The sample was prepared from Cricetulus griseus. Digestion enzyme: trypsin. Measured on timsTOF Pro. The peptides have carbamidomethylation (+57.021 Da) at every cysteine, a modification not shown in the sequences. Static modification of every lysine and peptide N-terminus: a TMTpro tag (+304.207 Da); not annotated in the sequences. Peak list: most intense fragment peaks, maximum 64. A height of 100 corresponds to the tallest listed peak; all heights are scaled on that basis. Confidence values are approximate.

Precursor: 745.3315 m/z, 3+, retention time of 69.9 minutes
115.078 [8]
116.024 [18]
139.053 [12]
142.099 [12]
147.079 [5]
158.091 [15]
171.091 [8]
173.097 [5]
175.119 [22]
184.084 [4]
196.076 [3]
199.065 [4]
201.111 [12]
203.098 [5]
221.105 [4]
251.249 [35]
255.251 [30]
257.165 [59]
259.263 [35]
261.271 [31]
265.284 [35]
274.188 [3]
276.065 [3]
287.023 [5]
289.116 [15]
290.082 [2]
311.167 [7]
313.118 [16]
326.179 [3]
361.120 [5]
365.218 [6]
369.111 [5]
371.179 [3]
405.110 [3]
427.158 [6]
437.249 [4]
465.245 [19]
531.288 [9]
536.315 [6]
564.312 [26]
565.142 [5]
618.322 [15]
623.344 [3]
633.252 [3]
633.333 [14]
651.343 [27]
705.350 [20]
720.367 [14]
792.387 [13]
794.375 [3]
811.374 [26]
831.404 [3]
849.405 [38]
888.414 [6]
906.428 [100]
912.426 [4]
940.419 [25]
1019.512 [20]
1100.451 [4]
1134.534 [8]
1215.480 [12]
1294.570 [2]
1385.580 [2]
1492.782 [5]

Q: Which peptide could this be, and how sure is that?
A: CVSCECDLGGSSSGAEVR, 0.99

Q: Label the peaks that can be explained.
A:
* 158.09 = y(1)-17
* 175.12 = y(1)
* 274.19 = y(2)
* 276.07 = int(CD)
* 289.12 = int(GGSS)
* 290.08 = int(CE)
* 405.11 = int(ECD)
* 437.25 = a(1)
* 465.25 = b(1)
* 531.29 = y(5)
* 536.32 = a(2)
* 564.31 = b(2)
* 565.14 = int(CECD)
* 618.32 = y(6)
* 623.34 = a(3)
* 633.33 = b(3)-18
* 651.34 = b(3)
* 705.35 = y(7)
* 792.39 = y(8)
* 811.37 = b(4)
* 831.40 = y(9)-18
* 849.41 = y(9)
* 888.41 = y(10)-18
* 906.43 = y(10)
* 912.43 = a(5)
* 940.42 = b(5)
* 1019.51 = y(11)
* 1100.45 = b(6)
* 1134.53 = y(12)
* 1215.48 = b(7)
* 1294.57 = y(13)
* 1385.58 = b(9)

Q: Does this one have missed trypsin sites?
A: None present.

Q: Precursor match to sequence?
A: Using the theoretical m/z of 745.3317, one obtains an error of -0.3 ppm.